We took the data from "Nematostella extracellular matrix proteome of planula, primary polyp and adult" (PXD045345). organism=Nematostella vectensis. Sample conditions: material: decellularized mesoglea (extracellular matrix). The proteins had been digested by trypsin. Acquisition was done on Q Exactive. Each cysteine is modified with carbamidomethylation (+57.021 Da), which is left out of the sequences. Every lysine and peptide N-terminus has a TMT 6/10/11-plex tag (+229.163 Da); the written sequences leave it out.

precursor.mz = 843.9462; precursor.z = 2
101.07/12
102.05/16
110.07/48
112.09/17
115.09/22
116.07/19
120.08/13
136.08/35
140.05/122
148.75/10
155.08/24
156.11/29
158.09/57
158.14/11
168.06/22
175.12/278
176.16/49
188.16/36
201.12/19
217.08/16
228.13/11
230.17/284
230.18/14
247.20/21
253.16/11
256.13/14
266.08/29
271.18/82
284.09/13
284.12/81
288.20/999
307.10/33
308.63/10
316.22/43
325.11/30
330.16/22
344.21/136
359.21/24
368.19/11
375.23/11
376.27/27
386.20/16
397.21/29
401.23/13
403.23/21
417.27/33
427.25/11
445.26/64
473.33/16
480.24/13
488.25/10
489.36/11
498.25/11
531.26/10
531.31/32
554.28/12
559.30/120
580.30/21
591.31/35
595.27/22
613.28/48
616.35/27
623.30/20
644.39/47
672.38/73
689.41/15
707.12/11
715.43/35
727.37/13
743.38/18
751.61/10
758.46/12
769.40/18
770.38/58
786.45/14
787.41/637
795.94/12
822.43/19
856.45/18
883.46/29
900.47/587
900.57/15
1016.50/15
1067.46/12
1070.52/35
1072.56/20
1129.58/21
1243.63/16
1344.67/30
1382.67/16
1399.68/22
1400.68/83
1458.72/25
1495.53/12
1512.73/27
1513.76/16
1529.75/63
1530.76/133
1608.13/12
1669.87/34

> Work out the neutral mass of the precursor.
1685.878 Da = 2 × (m/z − 1.00728).

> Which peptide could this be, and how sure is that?
NTNLDPGELTDLR (firm, 99%)

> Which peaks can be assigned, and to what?
102.05,E immonium
112.09,R-NH3 immonium
155.08,internal PG
158.09,y1-NH3
175.12,y1
217.08,internal TD
228.13,internal NL
230.17,whole tag
271.18,y2-NH3
284.12,internal PGE
288.20,y2
316.22,a1
330.16,internal LTD
344.21,b1
386.20,y3-NH3
397.21,internal PGEL
403.23,y3
417.27,a2
427.25,b2-H2O
445.26,b2
498.25,internal PGELT
531.31,a3
559.30,b3
613.28,internal PGELTD
644.39,a4
672.38,b4
769.40,b5-H2O
770.38,b5-NH3
787.41,b5
883.46,y8-NH3
900.47,y8
1070.52,b8
1382.67,b11-NH3
1399.68,b11

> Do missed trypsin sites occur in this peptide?
Missed sites: 0.

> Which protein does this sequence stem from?
Dicer 1 (U3MHS9), residues 1326 to 1338 (not unique: other genes encoding it, 2).

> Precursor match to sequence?
The computed m/z is 843.9466; the error is therefore -0.5 ppm.